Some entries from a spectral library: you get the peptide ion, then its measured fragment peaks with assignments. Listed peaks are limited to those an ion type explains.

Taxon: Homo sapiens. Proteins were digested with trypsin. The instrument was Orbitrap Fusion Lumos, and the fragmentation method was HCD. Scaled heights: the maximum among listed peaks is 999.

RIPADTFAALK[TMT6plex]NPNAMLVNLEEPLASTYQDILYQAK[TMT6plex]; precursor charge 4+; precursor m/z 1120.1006
120.080 335 imm F
136.075 301 imm Y
183.149 245 internal-IP-CO
211.144 154 internal-IP
230.170 484 whole tag
282.182 121 internal-IPA
292.128 132 internal-YQ
376.275 854 y1
407.159 128 internal-YQD
447.312 906 y2
553.309 237 b5
558.345 176 y3-NH3
575.372 641 y3
604.010 158 b15(3+)
707.426 224 b11(2+)
738.434 999 y4
764.444 324 b12(2+)
794.116 302 b20(3+)
851.515 553 y5
905.516 131 b15(2+)
971.025 347 b16(2+)
971.527 587 b16(2+) isotope
1027.579 378 b17(2+)
1077.110 344 b18(2+)
1077.607 524 b18(2+) isotope
1079.622 226 y7
1134.131 380 b19(2+)
1190.665 302 b20(2+)
1207.688 198 y8
1255.186 403 b21(2+)
1319.709 457 b22(2+)
1320.212 917 b22(2+) isotope
1370.734 163 y9
How sure: 0.90

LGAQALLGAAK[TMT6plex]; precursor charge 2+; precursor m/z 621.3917
157.133 26 internal-AL-CO
171.112 60 b2
185.128 29 internal-AL
200.103 96 internal-AQ
230.170 163 whole tag
242.150 82 b3
257.124 91 internal-GAQ
271.140 40 internal-AQA
298.212 28 internal-ALL
313.187 108 internal-QAL
328.162 135 internal-GAQA
342.213 15 a4
353.182 89 b4-NH3
355.234 32 internal-ALLG
370.209 74 b4
376.276 237 y1
413.251 48 a5
423.234 21 b5-H2O
424.219 47 b5-NH3
426.272 55 internal-QALL
441.246 150 b5
447.313 334 y2
518.350 181 y3
526.333 45 a6
536.315 23 b6-H2O
537.304 21 b6-NH3
554.329 74 b6
557.362 16 y4-H2O
575.372 999 y4
688.455 654 y5
801.538 299 y6
872.576 176 y7
How sure: 0.99